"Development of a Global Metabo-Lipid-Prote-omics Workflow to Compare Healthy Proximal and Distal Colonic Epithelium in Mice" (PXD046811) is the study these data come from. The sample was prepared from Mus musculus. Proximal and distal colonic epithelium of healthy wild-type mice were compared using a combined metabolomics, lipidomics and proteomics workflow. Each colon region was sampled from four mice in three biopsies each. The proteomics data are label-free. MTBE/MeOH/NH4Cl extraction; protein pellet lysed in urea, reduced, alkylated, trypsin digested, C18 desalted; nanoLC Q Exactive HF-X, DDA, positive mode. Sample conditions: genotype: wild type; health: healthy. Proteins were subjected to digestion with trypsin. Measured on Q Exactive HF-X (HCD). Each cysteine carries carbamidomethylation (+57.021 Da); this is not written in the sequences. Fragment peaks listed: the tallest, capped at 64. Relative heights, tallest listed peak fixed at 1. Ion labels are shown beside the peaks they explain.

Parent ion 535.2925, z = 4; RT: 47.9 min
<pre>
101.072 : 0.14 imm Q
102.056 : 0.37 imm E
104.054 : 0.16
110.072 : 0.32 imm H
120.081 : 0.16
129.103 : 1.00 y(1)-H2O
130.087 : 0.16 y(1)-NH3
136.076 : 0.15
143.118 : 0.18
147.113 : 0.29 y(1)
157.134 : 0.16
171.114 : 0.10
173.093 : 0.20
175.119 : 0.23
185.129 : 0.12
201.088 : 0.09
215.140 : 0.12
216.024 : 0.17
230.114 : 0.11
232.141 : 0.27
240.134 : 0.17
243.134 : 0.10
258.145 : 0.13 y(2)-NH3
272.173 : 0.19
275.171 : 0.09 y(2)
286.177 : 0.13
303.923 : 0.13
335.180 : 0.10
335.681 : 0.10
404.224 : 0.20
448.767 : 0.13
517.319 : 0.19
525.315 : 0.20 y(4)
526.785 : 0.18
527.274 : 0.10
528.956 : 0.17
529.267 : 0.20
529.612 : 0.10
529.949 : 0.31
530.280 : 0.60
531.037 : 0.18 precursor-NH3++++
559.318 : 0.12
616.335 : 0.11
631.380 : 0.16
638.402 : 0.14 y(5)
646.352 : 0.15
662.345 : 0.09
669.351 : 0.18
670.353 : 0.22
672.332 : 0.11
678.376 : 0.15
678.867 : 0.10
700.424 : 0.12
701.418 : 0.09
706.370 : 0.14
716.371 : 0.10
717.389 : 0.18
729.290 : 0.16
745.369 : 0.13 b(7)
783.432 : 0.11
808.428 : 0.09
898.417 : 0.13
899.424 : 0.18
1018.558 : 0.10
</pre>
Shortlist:
1. KLEATSDEKQQEIIHLQK - fairly high
Modifications: none
Molecular formula: C92H156N26O32
Error: +1.4 ppm
Intensity explained: 28%
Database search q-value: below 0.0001
Organism: Mus musculus
Observed mass: 2137.141 Da